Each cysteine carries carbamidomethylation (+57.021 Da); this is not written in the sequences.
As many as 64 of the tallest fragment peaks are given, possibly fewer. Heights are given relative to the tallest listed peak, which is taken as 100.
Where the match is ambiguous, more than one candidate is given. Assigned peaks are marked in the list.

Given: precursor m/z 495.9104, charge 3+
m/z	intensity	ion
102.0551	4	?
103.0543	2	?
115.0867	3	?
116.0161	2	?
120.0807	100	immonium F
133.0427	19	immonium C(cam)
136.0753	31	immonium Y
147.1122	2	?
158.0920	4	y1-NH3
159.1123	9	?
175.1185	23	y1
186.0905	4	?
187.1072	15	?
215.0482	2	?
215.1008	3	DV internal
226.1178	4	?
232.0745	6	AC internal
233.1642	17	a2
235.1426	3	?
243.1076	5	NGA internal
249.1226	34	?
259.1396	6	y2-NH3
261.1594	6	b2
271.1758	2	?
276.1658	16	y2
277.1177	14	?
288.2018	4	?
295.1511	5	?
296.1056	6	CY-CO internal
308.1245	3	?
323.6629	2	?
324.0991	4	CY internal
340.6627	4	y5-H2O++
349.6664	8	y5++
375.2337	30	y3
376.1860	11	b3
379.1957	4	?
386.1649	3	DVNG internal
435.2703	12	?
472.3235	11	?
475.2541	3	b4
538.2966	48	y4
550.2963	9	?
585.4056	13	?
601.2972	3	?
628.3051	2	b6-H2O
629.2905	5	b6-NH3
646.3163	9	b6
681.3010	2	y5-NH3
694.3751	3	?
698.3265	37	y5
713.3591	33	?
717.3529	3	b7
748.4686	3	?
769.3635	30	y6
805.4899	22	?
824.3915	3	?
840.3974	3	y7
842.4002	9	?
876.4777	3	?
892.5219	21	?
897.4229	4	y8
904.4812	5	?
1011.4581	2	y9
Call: FLDVNGAACYVTR
P(correct): 99%
PTMs: only the fixed ones
Molecular formula: C65H100N18O20S
Theoretical neutral mass: 1484.7082 Da
Precursor mass error: +0.8 ppm
Bonds covered: 11 of 12
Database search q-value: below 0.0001
From protein: Aminomethyltransferase, mitochondrial (AXG93_1474s1190, A0A176WBQ4)
Species: Marchantia polymorpha
Precursor neutral mass: 1484.709 Da
Order not shown by the fragments: F1-L2
Looks chimeric with: VSGYIALLR/2 at m/z 496.30, with 187.1072 (b2), 288.2018 (y2), 472.3235 (y4), 585.4056 (y5), 748.4686 (y6), 805.4899 (y7), 892.5219 (y8)

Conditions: The biological source of the sample is Marchantia polymorpha. The enzyme used for digestion was trypsin. Instrument = Q Exactive Plus; fragmentation = HCD.